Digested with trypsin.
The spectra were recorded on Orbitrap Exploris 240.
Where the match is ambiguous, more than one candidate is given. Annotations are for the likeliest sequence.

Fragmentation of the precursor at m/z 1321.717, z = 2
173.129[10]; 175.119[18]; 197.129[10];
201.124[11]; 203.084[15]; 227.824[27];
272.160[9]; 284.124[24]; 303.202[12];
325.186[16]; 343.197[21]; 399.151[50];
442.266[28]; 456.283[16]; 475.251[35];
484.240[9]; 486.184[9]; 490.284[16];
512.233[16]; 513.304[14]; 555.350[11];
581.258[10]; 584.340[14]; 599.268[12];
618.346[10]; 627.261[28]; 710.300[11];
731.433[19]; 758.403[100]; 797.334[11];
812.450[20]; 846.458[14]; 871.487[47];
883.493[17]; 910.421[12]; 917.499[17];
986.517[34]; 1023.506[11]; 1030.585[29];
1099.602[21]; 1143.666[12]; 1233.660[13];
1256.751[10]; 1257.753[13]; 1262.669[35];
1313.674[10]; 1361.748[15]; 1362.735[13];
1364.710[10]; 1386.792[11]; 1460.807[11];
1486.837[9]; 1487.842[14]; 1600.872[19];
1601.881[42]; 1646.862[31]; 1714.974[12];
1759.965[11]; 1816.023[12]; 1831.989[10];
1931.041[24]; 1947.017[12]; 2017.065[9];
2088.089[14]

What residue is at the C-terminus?
Lysine, symbol K.

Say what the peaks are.
  303.202 y(3)+
  475.251 y(5)+
  758.403 y(8)+
  871.487 y(9)+
  986.517 y(10)+
  1099.602 y(11)+
  1262.669 y(12)+
  1361.748 y(13)+
  1460.807 y(14)+
  1646.862 y(16)+
  1759.965 y(17)+
  2017.065 y(20)+
  2088.089 y(21)+
  456.283 b(5)+
  555.350 b(6)+
  812.450 b(9)+
  883.493 b(10)+
  272.160 internal GIT
  343.197 internal GITA

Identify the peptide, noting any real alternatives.
IGITAVAADALGEVVYLDLPSVGDGVK (prob. 99%)

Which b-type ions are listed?
b5, b6, b9 and b10.